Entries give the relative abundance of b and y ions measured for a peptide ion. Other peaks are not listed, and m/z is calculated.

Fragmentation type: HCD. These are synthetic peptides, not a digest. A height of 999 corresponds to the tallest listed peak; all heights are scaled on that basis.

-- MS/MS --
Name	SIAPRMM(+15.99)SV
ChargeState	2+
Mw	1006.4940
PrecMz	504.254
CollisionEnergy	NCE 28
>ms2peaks
920.4692	5 y8;
890.4222	19 b8;
807.3851	999 y7;
803.3903	54 b7;
736.3480	727 y6;
656.3549	10 b6;
639.2953	26 y5;
525.3143	9 b5;
483.1942	4 y4;
460.7383	6 y8^2;
445.7148	2 b8^2;
404.1962	154 y7^2;
402.1988	4 b7^2;
368.6777	94 y6^2;
352.1537	7 y3;
272.1605	143 b3;
205.1183	78 y2;
201.1234	669 b2;
118.0863	24 y1

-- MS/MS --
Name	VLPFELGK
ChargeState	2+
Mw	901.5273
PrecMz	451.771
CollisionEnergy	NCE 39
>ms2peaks
803.4662	13 y7;
690.3821	584 y6;
593.3293	790 y5;
446.2609	475 y4;
345.6947	386 y6^2;
317.2183	999 y3;
213.1598	254 b2;
204.1343	821 y2;
147.1128	286 y1

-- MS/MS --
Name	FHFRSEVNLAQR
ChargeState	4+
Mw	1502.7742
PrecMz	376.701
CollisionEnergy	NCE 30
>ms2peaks
1017.4901	176 b8;
903.4471	205 b7;
804.3787	308 b6;
588.3041	25 b4;
565.7907	38 b9^2;
509.2487	616 b8^2;
487.2987	98 y4;
452.2272	362 b7^2;
402.6930	495 b6^2;
374.2146	771 y3;
338.1717	28 b5^2;
303.1775	999 y2;
285.1346	395 b2;
175.1190	496 y1

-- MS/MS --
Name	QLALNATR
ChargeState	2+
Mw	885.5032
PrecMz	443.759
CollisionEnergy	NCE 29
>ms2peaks
758.4519	81 y7;
712.3988	7 b7;
645.3679	999 y6;
574.3307	493 y5;
461.2467	637 y4;
426.2711	42 b4;
347.2037	200 y3;
313.1870	89 b3;
287.6690	30 y5^2;
276.1666	76 y2;
242.1499	82 b2;
175.1190	205 y1

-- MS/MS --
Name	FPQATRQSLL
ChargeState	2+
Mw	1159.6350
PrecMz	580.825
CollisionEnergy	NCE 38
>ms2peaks
1029.5476	18 b9;
1013.5738	226 y9;
916.5211	959 y8;
829.4315	26 b7;
788.4625	999 y7;
717.4254	267 y6;
701.3729	28 b6;
616.3777	62 y5;
507.2906	166 y9^2;
458.7354	43 b8^2;
444.2242	21 b4;
415.2194	17 b7^2;
373.1870	42 b3;
245.1860	35 y2;
245.1284	121 b2;
132.1019	112 y1